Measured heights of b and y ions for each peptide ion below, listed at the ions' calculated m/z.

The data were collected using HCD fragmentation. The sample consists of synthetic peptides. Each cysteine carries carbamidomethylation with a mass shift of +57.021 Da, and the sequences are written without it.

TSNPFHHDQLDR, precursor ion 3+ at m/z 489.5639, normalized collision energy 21
peak 175.119 I=3 = y1
peak 189.087 I=20 = b2
peak 290.146 I=1 = y2
peak 303.130 I=3 = b3
peak 323.661 I=1 = y5^2
peak 392.191 I=4 = y6^2
peak 400.183 I=1 = b4
peak 411.188 I=1 = b7^2
peak 460.720 I=7 = y7^2
peak 468.702 I=2 = b8^2
peak 531.289 I=3 = y4
peak 532.731 I=1 = b9^2
peak 534.255 I=6 = y8^2
peak 582.781 I=100 = y9^2
peak 589.273 I=1 = b10^2
peak 639.802 I=81 = y10^2
peak 646.315 I=3 = y5
peak 646.786 I=2 = b11^2
peak 683.318 I=23 = y11^2
peak 684.310 I=2 = b6
peak 783.374 I=2 = y6
peak 821.369 I=1 = b7
peak 920.433 I=1 = y7
peak 1067.502 I=1 = y8

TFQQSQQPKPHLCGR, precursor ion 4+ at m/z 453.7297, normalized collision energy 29
peak 175.119 I=10 = y1
peak 232.140 I=10 = y2
peak 249.123 I=39 = b2
peak 253.131 I=10 = y4^2
peak 322.176 I=5 = y8^3
peak 370.187 I=35 = y6^2
peak 377.182 I=8 = b3
peak 392.171 I=15 = y3
peak 407.549 I=4 = y10^3
peak 434.235 I=15 = y7^2
peak 436.555 I=36 = b11^3
peak 436.559 I=36 = y11^3
peak 474.249 I=24 = b12^3
peak 479.246 I=30 = y12^3
peak 482.761 I=100 = y8^2
peak 505.255 I=26 = y4
peak 521.932 I=34 = y13^3
peak 546.790 I=19 = y9^2
peak 570.955 I=10 = y14^3
peak 610.819 I=11 = y10^2
peak 654.328 I=62 = b11^2
peak 654.336 I=62 = y11^2
peak 718.365 I=21 = y12^2
peak 739.367 I=48 = y6
peak 964.515 I=6 = y8

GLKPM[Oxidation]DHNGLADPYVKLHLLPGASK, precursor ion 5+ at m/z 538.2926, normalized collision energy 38
peak 147.113 I=14 = y1
peak 171.113 I=8 = b2
peak 230.132 I=25 = y5^2
peak 234.145 I=24 = y2
peak 286.674 I=1 = y6^2
peak 299.208 I=2 = b3
peak 305.182 I=9 = y3
peak 362.203 I=25 = y4
peak 384.194 I=4 = b11^3
peak 396.261 I=1 = b4
peak 398.195 I=3 = b7^2
peak 411.745 I=8 = y8^2
peak 455.216 I=12 = b8^2
peak 459.256 I=100 = y5
peak 468.287 I=3 = y9^2
peak 474.954 I=9 = y13^3
peak 483.727 I=25 = b9^2
peak 532.335 I=8 = y10^2
peak 540.269 I=10 = b10^2
peak 543.296 I=1 = b5
peak 572.340 I=14 = y6
peak 575.787 I=5 = b11^2
peak 581.869 I=8 = y11^2
peak 633.301 I=20 = b12^2
peak 663.401 I=5 = y12^2
peak 681.827 I=2 = b13^2
peak 685.424 I=6 = y7
peak 711.927 I=4 = y13^2
peak 763.359 I=1 = b14^2
peak 769.440 I=1 = y14^2
peak 795.382 I=2 = b7
peak 822.483 I=6 = y8
peak 909.425 I=1 = b8
peak 935.567 I=3 = y9
peak 1063.662 I=2 = y10
peak 1150.567 I=1 = b11
peak 1265.594 I=1 = b12

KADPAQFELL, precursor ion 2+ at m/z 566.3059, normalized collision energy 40
peak 132.102 I=76 = y1
peak 200.139 I=4 = b2
peak 242.132 I=9 = b5^2
peak 245.186 I=60 = y2
peak 306.161 I=12 = b6^2
peak 315.166 I=56 = b3
peak 444.217 I=24 = b8^2
peak 483.256 I=49 = b5
peak 611.315 I=100 = b6
peak 758.383 I=51 = b7
peak 887.426 I=52 = b8
peak 1000.510 I=5 = b9

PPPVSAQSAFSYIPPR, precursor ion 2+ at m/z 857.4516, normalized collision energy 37
peak 175.119 I=66 = y1
peak 195.113 I=31 = b2
peak 272.172 I=15 = y2
peak 369.224 I=100 = y3
peak 391.234 I=4 = b4
peak 482.309 I=12 = y4
peak 645.372 I=6 = y5
peak 732.404 I=19 = y6
peak 760.399 I=9 = y14^2
peak 808.925 I=89 = y15^2
peak 879.472 I=26 = y7
peak 950.509 I=28 = y8
peak 1037.542 I=56 = y9
peak 1165.600 I=42 = y10
peak 1236.637 I=35 = y11
peak 1323.669 I=95 = y12
peak 1422.738 I=28 = y13
peak 1519.790 I=93 = y14
peak 1616.843 I=10 = y15

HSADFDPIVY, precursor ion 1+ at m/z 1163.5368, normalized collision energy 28
peak 225.098 I=10 = b2
peak 281.150 I=1 = y2
peak 296.135 I=3 = b3
peak 411.162 I=10 = b4
peak 491.286 I=7 = y4
peak 558.231 I=11 = b5
peak 606.313 I=1 = y5
peak 673.258 I=100 = b6
peak 753.382 I=1 = y6
peak 770.310 I=3 = b7
peak 883.394 I=22 = b8
peak 939.446 I=1 = y8
peak 982.463 I=34 = b9
peak 1026.478 I=1 = y9

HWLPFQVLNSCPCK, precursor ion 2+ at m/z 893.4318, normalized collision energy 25
peak 147.113 I=1 = y1
peak 324.146 I=100 = b2
peak 404.196 I=22 = y3
peak 437.230 I=78 = b3
peak 564.227 I=5 = y4
peak 651.259 I=6 = y5
peak 675.321 I=21 = y11^2
peak 681.351 I=4 = b5
peak 731.863 I=10 = y12^2
peak 765.302 I=10 = y6
peak 809.409 I=5 = b6
peak 824.902 I=11 = y13^2
peak 878.386 I=12 = y7
peak 908.478 I=6 = b7
peak 977.454 I=8 = y8
peak 1021.562 I=5 = b8
peak 1105.513 I=5 = y9
peak 1135.605 I=4 = b9
peak 1222.637 I=1 = b10
peak 1252.581 I=2 = y10
peak 1349.634 I=96 = y11
peak 1382.667 I=8 = b11
peak 1462.718 I=41 = y12
peak 1648.797 I=2 = y13

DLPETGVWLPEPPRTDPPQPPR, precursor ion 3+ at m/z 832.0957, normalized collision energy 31
peak 175.119 I=6 = y1
peak 229.118 I=4 = b2
peak 326.171 I=5 = b3
peak 369.224 I=3 = y3
peak 629.339 I=32 = y11^2
peak 691.389 I=100 = y6
peak 742.386 I=45 = y13^2
peak 798.928 I=20 = y14^2
peak 891.968 I=43 = y15^2
peak 941.502 I=7 = y16^2
peak 970.013 I=14 = y17^2
peak 1020.537 I=20 = y18^2
peak 1085.058 I=7 = y19^2
peak 1133.584 I=9 = y20^2

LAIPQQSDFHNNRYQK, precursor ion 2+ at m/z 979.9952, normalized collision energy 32
peak 185.128 I=11 = b2
peak 438.235 I=1 = y3
peak 708.379 I=4 = y5
peak 718.837 I=6 = y11^2
peak 782.866 I=2 = y12^2
peak 831.393 I=100 = y13^2
peak 887.935 I=12 = y14^2
peak 923.453 I=2 = y15^2
peak 959.481 I=5 = y7
peak 1106.549 I=12 = y8
peak 1221.576 I=5 = y9
peak 1308.608 I=11 = y10
peak 1436.667 I=6 = y11
peak 1564.725 I=2 = y12
peak 1661.778 I=17 = y13

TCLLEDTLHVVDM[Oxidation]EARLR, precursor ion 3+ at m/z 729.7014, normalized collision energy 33
peak 175.119 I=26 = y1
peak 258.174 I=3 = y4^2
peak 262.086 I=100 = b2
peak 288.203 I=9 = y2
peak 375.170 I=38 = b3
peak 396.213 I=6 = y6^2
peak 488.254 I=5 = b4
peak 515.341 I=8 = y4
peak 552.795 I=6 = y9^2
peak 621.325 I=10 = y10^2
peak 644.384 I=4 = y5
peak 677.867 I=5 = y11^2
peak 728.390 I=35 = y12^2
peak 785.904 I=35 = y13^2
peak 791.419 I=24 = y6
peak 850.425 I=76 = y14^2
peak 906.967 I=92 = y15^2
peak 963.509 I=73 = y16^2
peak 1043.525 I=5 = y17^2

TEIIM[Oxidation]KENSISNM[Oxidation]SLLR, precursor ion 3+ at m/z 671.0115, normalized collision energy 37
peak 175.119 I=19 = y1
peak 231.098 I=100 = b2
peak 288.203 I=12 = y2
peak 344.182 I=16 = b3
peak 401.287 I=7 = y3
peak 488.319 I=18 = y4
peak 604.301 I=2 = b5
peak 635.354 I=6 = y5
peak 704.367 I=6 = y12^2
peak 749.397 I=10 = y6
peak 836.429 I=42 = y7
peak 949.514 I=9 = y8
peak 1036.546 I=7 = y9
peak 1062.514 I=3 = b9
peak 1150.589 I=7 = y10
peak 1279.631 I=8 = y11